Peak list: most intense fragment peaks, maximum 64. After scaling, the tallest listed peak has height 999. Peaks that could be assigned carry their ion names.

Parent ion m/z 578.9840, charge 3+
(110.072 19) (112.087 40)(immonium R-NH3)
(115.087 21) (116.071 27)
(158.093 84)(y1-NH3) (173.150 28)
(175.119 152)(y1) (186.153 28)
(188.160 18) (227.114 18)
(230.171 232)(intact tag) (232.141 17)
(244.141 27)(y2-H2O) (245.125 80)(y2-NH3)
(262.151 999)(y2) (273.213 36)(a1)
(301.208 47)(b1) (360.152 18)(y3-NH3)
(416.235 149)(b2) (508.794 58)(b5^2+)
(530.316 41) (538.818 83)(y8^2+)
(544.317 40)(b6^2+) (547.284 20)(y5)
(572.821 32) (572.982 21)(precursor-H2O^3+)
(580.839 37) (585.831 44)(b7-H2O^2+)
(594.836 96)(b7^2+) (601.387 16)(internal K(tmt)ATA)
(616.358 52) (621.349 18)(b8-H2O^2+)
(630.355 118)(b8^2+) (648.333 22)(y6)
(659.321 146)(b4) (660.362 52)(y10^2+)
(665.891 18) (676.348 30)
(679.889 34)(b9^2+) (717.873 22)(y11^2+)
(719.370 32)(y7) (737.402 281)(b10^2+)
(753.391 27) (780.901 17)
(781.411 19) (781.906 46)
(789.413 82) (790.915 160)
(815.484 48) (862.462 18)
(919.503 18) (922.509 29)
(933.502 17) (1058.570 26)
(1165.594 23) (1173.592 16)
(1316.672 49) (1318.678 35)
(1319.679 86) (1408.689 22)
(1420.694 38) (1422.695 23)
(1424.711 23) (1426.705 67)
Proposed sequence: (tmt)-ADQDK(tmt)ATAVDSR 99%
Mods: a TMT 6/10/11-plex tag on the N-terminus and a TMT 6/10/11-plex tag on K5; Molecular formula: C66[13C]8H125N19[15N]2O26; Calculated monoisotopic mass: 1733.9314 Da; Mass error: -0.7 ppm; Explained intensity: 70%; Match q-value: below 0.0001; Source protein: Nucleosomal histone kinase 1 (ball, Q7KRY6); Residues: 536-547; Protein's organism: Drosophila melanogaster; Order taken from the database: Q3-D4

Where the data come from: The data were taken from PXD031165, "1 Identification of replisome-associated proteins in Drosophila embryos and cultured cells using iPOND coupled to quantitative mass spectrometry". Organism(s): Drosophila melanogaster. Experimental condition: extract: iPOND streptavidin pull-down of EdU-labelled nascent chromatin; multiplexed conditions: EdU pulse and thymidine chase replicates. Enzyme: trypsin. Dissociation method: HCD.